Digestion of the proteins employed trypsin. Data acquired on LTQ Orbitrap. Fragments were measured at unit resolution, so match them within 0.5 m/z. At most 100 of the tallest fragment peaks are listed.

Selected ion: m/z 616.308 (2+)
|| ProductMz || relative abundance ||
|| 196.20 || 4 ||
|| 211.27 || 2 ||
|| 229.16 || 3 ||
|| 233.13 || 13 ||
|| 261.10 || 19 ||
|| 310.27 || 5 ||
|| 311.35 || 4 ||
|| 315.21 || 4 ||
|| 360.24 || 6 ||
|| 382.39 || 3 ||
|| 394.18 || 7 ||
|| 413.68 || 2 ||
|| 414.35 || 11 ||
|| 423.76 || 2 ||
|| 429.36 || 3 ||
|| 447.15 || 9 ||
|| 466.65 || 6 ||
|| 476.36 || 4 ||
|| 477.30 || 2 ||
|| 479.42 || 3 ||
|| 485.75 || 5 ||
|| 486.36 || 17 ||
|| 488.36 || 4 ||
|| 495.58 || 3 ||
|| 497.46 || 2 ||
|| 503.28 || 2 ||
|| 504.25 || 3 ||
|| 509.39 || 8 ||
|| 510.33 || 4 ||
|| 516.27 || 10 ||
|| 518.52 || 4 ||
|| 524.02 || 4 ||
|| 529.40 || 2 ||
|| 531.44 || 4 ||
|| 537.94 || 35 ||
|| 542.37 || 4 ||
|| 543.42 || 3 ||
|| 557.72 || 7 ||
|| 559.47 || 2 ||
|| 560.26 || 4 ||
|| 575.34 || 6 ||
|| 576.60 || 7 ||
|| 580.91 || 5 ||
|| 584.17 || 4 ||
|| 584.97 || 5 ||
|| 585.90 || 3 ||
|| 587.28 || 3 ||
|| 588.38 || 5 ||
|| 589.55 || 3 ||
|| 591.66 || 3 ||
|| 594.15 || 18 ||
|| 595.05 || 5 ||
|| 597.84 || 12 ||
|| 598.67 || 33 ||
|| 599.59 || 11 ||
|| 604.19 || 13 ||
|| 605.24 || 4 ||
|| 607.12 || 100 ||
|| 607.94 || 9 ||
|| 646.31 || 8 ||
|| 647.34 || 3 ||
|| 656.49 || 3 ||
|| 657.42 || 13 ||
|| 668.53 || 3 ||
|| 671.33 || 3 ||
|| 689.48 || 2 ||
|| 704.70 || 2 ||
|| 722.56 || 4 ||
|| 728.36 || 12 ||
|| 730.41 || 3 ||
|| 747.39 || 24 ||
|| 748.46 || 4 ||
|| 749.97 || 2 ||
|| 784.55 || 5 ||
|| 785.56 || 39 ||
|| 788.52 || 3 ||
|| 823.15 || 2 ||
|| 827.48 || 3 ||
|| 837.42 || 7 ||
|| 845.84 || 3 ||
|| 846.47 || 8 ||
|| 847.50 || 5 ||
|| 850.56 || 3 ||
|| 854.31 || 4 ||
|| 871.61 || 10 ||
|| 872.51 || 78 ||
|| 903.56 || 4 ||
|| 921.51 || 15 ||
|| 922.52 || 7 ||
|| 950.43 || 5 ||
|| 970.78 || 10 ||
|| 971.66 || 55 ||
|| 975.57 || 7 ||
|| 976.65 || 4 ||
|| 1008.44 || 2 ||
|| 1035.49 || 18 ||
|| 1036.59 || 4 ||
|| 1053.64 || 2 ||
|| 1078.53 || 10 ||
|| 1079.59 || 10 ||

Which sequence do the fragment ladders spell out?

Given a precursor m/z of 616.308 and a charge of 2+, the neutral mass equals 1230.601 Da.

Start at 19.018 (water plus a proton) and follow the y series from the C-terminus:
y 382.39: +363.37 = a gap, left open
y 497.46: +115.07 = D
y 657.42: +159.96 = C(+57.02)
y 728.36: +70.94 = A
y 785.56: +57.20 = G
y 872.51: +86.95 = S
y 971.66: +99.15 = V
From the last y ion up to MH+: 259.95 = possibly E + M, or F + L/I, or L/I + M(+15.99), or P + Y

Here is the b series, read from the N-terminus and starting from a proton (1.007):
b2 261.10: +260.09 = possibly E + M, or F + L/I, or L/I + M(+15.99), or P + Y
b3 360.24: +99.14 = V
b4 447.15: +86.91 = S
b5 504.25: +57.10 = G
b6 575.34: +71.09 = A
b8 850.56: +275.22 = possibly C(+57.02) + D, or F + K/Q, or K/Q + M(+15.99)
b9 921.51: +70.95 = A
b10 1008.44: +86.93 = S
Interval from the last b ion to the full peptide (MH+ less H2O): 205.16 = a gap, left open

From these steps alone: {260.09}VSGAC(cam)DAS{205.16}.

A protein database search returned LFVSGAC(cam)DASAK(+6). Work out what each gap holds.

LF accounts for the 260.09 gap (calc. 260.152).
AK(+6) accounts for the 205.16 gap (calc. 205.152).
Total: 1230.601 Da calculated, 1230.601 Da from the precursor.

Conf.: 99%
Marked peaks: y4 (382.39), y5 (497.46), y6 (657.42), y7 (728.36), y8 (785.56), y9 (872.51), y10 (971.66), b2 (261.10), b3 (360.24), b4 (447.15), b5 (504.25), b6 (575.34), b8 (850.56), b9 (921.51), b10 (1008.44), b4-H2O (429.36), b9-H2O (903.56), a2 (233.13), a5 (476.36), b5-H2O or y10(2+) (486.36), parent-H2O(2+) (607.12), b9 13C (922.52)